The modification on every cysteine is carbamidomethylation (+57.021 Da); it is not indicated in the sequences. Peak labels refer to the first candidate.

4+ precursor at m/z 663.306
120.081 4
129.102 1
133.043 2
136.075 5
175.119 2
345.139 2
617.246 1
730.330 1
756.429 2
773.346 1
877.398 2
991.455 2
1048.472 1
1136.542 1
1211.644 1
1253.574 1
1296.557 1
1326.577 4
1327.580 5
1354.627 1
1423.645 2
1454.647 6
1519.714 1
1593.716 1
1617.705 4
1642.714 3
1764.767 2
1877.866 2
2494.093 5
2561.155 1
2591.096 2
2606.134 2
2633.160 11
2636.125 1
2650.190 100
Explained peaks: 175.119 is y1, 1136.542 is y9, 1296.557 is y10, 1454.647 is y12, 1617.705 is y13, 1764.767 is y14, 1877.866 is y15, 2494.093 is y20, 773.346 is b6, 1253.574 is b10, 1354.627 is b11, 1642.714 is b14, 991.455 is y7-NH3, 1048.472 is y8-NH3, 2650.190 is prec, 120.081 is imm F, 133.043 is imm C(cam), 136.075 is imm Y
Ranked matches:
  RCNRGELFYGTCAGPFLRCCR (99%)
Modified residues: only the fixed ones
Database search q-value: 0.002

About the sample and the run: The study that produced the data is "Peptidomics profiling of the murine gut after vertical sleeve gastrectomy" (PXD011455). Origin (species): Mus musculus. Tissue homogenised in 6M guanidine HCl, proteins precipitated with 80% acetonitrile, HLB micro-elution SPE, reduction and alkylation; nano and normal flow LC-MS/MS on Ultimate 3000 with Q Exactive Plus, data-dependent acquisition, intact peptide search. Experimental condition: extract: 80% acetonitrile supernatant, HLB solid phase extraction, reduced and alkylated peptides. No protease was added before measurement.